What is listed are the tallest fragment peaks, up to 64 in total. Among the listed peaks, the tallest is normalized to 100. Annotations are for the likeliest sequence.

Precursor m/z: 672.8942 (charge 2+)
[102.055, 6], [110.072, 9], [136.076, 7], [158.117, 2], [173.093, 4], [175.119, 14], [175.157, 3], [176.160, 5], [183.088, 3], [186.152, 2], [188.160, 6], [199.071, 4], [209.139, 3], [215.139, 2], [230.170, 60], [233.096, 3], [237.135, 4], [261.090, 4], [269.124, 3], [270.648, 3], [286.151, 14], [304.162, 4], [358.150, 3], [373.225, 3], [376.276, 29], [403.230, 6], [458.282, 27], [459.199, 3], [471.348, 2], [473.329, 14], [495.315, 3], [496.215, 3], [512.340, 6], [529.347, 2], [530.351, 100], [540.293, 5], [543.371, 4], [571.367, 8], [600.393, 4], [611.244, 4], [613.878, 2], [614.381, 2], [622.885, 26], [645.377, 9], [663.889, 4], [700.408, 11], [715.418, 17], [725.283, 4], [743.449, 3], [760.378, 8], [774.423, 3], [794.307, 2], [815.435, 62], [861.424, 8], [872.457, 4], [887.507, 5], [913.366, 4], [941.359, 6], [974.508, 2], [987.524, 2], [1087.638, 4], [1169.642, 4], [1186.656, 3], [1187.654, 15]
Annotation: 376.276 is y(1) +K[TMT6plex], 473.329 is y(2) +P, 530.351 is y(3) +G, 645.377 is y(4) +D, 774.423 is y(5) +E, 887.507 is y(6) +L, 458.282 is b(1) +[TMT6plex]-K[Succinyl], 571.367 is b(2) +L, 700.408 is b(3) +E, 815.435 is b(4) +D, 872.457 is b(5) +G, 512.340 is y(3)-H2O, 543.371 is a(2), 663.889 is precursor-H2O++, 102.055 is immonium E, 230.170 is whole tag
Top hit: [TMT6plex]-K[Succinyl]LEDGPK[TMT6plex] (prob. 0.90)
Calculated monoisotopic mass: 1343.7702 Da; Error: +2.7 ppm; Protein match: Elongation factor 1-alpha 1 (Eef1a1, P10126); Species: Mus musculus

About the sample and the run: The sample was sourced from Mus musculus. Sample details: strain: C57BL/6 background; material: tibialis anterior muscle; health: mixed: healthy and Duchenne muscular dystrophy models; multiplexed genotypes: wild type, mdx, mdx52 (3 mice each); fraction: IEF fraction 28. Digestion: trypsin. Setup: Q Exactive, HCD.